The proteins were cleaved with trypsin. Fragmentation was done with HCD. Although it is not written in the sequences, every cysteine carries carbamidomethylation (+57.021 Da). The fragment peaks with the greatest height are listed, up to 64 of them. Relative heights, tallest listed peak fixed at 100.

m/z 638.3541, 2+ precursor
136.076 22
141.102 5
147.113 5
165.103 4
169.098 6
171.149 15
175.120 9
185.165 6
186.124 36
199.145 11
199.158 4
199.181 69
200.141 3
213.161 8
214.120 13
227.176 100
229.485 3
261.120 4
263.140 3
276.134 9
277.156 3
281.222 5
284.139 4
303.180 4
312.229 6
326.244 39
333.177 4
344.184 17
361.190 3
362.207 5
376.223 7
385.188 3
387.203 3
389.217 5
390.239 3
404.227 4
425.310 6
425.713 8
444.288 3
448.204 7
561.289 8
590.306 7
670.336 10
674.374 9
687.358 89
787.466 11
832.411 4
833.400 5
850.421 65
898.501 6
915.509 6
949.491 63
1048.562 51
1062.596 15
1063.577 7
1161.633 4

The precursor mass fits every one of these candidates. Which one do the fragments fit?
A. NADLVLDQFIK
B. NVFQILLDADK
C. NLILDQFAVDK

The answer is B.

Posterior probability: 99%
Ions assigned:
| m/z | ion |
|---|---|
| 147.113 | y1 |
| 186.124 | a2 |
| 214.120 | b2 |
| 333.177 | y3 |
| 361.190 | b3 |
| 448.204 | y4 |
| 561.289 | y5 |
| 674.374 | y6 |
| 787.466 | y7 |
| 898.501 | y8-NH3 |
| 915.509 | y8 |
| 1062.596 | y9 |
| 1161.633 | y10 |
Probable co-eluting peptide: LLVVYPWTQR (2+), giving y1 175.120, b2 227.176, y2 303.180, b3 326.244, y3 404.227, b4 425.310, y4 590.306, y5 687.358, y6 850.421, y7 949.491, y8 1048.562